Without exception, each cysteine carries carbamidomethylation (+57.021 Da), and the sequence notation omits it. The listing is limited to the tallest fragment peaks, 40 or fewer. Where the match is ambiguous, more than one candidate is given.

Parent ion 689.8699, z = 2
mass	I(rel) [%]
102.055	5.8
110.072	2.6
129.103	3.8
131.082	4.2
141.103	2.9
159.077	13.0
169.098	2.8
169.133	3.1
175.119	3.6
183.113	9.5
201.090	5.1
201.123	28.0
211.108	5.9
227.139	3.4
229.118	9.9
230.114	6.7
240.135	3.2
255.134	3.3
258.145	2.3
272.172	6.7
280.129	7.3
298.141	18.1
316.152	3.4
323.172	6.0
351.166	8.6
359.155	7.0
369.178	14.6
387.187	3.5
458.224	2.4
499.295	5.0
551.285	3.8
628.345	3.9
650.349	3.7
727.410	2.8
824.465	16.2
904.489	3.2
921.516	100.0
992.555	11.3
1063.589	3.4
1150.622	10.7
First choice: EVSAAPPVEQVPR
Est. probability: 0.99
Could also be: n/a
Modifications: none
Chemical formula: C60H99N17O20
Error: +0.0 ppm
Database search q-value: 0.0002
Protein match: FAD-dependent oxidoreductase (E6A55_18990, A0AAE5ZGT6)
Position in protein: 19-31
Species: Cupriavidus necator
Matched peaks: 102.055 [a1+], 131.082 [SA-CO internal], 141.103 [AP-CO internal], 159.077 [SA internal], 169.098 [AP internal], 175.119 [y1+], 201.123 [a2+], 211.108 [b2-H2O+], 229.118 [b2+], 230.114 [SAA internal], 240.135 [AAP internal], 258.145 [VSA internal], 272.172 [y2+], 298.141 [b3-H2O+], 316.152 [b3+], 369.178 [b4-H2O+], 387.187 [b4+], 458.224 [b5+], 499.295 [y4+], 551.285 [PPVEQ internal], 628.345 [y5+], 650.349 [PPVEQV internal], 727.410 [y6+], 824.465 [y7+], 904.489 [y8-NH3+], 921.516 [y8+], 992.555 [y9+], 1063.589 [y10+], 1150.622 [y11+]

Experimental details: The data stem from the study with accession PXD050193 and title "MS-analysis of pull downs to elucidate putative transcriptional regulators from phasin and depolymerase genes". Species of origin: Cupriavidus necator H16. Sample details: strain: Re2058/pCB113 (derived from H16); material: promoter pull-down eluate from crude protein extract; medium: mineral salts medium with canola oil and urea; treatment: promoter DNA pull-down. Proteins were subjected to digestion with trypsin. Mass spectrometer used: Q Exactive HF. Note that fragments of known charge are reported as if singly charged.